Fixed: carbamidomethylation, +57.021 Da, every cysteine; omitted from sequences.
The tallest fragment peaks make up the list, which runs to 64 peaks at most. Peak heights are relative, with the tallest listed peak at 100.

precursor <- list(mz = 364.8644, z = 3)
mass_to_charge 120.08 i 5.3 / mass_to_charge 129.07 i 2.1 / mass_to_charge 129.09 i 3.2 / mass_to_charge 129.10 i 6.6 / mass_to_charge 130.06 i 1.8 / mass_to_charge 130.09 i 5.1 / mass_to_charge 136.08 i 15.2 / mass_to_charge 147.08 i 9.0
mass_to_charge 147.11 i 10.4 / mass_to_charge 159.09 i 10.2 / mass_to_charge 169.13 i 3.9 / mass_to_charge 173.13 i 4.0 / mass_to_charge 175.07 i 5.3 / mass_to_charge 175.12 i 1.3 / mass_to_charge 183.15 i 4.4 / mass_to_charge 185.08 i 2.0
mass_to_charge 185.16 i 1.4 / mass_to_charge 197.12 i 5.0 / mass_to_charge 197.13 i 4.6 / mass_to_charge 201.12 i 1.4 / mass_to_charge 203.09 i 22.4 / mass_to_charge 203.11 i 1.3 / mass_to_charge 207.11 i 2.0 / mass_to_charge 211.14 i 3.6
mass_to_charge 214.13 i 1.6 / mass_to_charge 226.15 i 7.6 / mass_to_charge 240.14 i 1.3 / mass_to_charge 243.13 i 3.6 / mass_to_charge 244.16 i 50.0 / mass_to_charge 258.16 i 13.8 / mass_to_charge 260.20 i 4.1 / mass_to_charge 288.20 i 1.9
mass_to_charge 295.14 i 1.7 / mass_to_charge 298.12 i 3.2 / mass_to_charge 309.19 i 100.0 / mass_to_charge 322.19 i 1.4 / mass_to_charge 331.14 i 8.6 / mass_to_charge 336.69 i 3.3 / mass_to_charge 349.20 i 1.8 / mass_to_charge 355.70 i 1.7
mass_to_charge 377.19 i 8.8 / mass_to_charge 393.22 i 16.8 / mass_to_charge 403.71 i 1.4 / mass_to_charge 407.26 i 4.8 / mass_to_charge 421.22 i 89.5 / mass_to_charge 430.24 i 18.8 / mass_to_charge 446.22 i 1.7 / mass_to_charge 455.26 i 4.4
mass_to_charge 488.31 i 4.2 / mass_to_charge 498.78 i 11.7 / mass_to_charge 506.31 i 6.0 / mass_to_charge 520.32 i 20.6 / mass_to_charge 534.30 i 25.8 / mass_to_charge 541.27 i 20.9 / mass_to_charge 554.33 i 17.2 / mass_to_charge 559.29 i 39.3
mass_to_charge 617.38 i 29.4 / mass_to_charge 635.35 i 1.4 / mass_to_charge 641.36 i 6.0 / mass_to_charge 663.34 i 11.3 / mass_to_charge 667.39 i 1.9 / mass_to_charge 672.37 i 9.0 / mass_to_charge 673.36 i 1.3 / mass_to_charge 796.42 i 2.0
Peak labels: 147.11 y1 +K | 244.16 y2 +P | 430.24 y3 +W | 559.29 y4 +E | 672.37 y5 +L | 336.69 y5++ | 258.16 b2 +RT | 421.22 b3 +Y | 534.30 b4 +L | 663.34 b5 +E | 129.10 y1-H2O | 130.09 y1-NH3 | 226.15 y2-H2O | 207.11 y3-NH3++ | 541.27 y4-H2O | 240.14 b2-H2O | 393.22 a3 | 506.31 a4 | 635.35 a5 | 243.13 int. LE | 136.08 immonium Y | 159.09 immonium W
Rank 1: RTYLEWPK
How sure: 99%
Modified residues: none; Formula: C52H77N13O13; Theoretical neutral mass: 1091.5764 Da; Precursor mass error: -4.6 ppm; Protein's organism: Homo sapiens; Precursor neutral mass: 1091.571 Da; Order not shown by the fragments: R1-T2

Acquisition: In terms of species, the sample is from Homo sapiens. The proteins were cleaved with trypsin. Precursor fragmentation: HCD.